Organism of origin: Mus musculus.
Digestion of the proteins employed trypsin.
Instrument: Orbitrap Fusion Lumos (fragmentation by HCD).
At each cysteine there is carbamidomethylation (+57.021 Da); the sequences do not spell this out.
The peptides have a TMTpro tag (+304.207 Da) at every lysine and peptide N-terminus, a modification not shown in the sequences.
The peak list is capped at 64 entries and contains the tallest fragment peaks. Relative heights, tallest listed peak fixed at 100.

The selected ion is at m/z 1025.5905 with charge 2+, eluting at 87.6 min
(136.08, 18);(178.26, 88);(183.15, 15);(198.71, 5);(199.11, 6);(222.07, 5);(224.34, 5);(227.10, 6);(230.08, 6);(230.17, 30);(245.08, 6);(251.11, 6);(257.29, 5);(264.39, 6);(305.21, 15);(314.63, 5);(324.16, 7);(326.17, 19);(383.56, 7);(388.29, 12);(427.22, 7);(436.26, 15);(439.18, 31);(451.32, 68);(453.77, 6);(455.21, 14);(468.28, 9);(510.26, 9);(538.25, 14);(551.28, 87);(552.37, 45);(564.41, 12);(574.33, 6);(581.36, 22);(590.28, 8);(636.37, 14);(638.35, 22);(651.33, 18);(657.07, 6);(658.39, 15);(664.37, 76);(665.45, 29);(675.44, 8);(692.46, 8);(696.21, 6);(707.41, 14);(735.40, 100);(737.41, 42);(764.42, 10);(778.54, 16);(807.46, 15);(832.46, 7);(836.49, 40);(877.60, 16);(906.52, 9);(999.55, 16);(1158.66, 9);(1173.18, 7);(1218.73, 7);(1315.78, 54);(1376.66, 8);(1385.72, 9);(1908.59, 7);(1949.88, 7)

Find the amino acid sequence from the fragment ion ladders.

The precursor, m/z 1025.5905 with charge state 2+, has neutral mass 2049.166 Da.

Starting from water plus a proton (19.018), the y series reads from the C-terminus:
y1 451.32: +432.30 = K(+304.21)
y2 552.37: +101.05 = T
y3 665.45: +113.08 = L/I
y4 778.54: +113.09 = L/I
y5 877.60: +99.06 = V
y? 1218.73: +341.13 = a gap (residues unknown)
y? 1315.78: +97.05 = P
From: last y ion; to: whole peptide (MH+); difference: 734.39 = a gap (residues unknown)

Starting from a proton (1.007), the b series reads from the N-terminus:
b1 436.26: +435.25 = M with the terminal +304.21
b2 551.28: +115.02 = D
b3 664.37: +113.09 = L/I
b4 735.40: +71.03 = A
b5 832.46: +97.06 = P

From these steps alone: MDLAP{341.13}VLLTK. Leu and Ile weigh the same, so both are written L.

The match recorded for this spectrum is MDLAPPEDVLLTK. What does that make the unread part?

- PED: calculated 341.122, observed 341.13
Total: 2049.168 Da calculated, 2049.166 Da from the precursor.

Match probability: 99%
Peaks accounted for:
735.40  b_4
551.28  b_2
664.37  b_3
451.32  y_1
1315.78  y_9
552.37  y_2
439.18  PPED internal
665.45  y_3
651.33  PPEDVL internal
778.54  y_4
877.60  y_5
658.39  y_9^2
305.21  cleaved tag
436.26  b_1
636.37  a_3
538.25  PPEDV internal
707.41  a_4
1218.73  y_8
832.46  b_5
324.16  PPE internal
245.08  ED internal
227.10  PE internal
199.11  PE-CO internal
Likely interfering peptide: GFEVVYM(+15.99)TEPIDEYCVQQLK, charge 3, m/z 1024.86; its peaks: y_2 564.41, b_3 638.35, y_3 692.46, b_4 737.41, b_5 836.49, b_6 999.55